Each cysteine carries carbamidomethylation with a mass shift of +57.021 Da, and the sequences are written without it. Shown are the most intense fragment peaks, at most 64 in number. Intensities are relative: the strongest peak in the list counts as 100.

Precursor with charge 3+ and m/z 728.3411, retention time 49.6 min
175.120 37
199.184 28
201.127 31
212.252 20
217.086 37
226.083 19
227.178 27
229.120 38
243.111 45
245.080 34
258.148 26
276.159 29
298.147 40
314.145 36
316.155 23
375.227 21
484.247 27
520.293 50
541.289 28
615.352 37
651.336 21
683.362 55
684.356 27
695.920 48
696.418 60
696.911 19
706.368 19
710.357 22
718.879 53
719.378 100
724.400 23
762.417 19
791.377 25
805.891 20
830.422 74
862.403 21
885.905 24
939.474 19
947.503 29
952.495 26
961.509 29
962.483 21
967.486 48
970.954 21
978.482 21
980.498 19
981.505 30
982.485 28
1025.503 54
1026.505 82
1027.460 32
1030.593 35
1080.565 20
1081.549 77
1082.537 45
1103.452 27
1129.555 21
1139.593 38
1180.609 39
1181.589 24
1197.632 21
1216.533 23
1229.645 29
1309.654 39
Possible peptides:
* NQAVCHDYDIHFYPTFR [99%]
Modified residues: only the fixed ones | Monoisotopic mass: 2181.9691 Da | Mass error: +14.8 ppm | Bond coverage: 10 of 16 | Organism: Homo sapiens | Measured neutral mass: 2182.001 Da | Residues the ladder does not order: N1-Q2, H6-D9, P14-F16
Annotation: y1 = 175.120, y4 = 520.293, y5 = 683.362, y6 = 830.422, y7 = 967.486, y7²⁺ = 484.247, y8 = 1080.565, y12²⁺ = 805.891, y13²⁺ = 885.905, y15²⁺ = 970.954, b2 = 243.111, b3 = 314.145, b10 = 1216.533, b2-NH3 = 226.083

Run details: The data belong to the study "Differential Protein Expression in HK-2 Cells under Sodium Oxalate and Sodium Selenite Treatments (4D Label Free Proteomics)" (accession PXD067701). The biological source of the sample is Homo sapiens. Conditions of this sample: strain: HK-2; material: cells; treatment: sodium oxalate. Digestion was done with trypsin. Note that the data were acquired on Q Exactive with HCD fragmentation.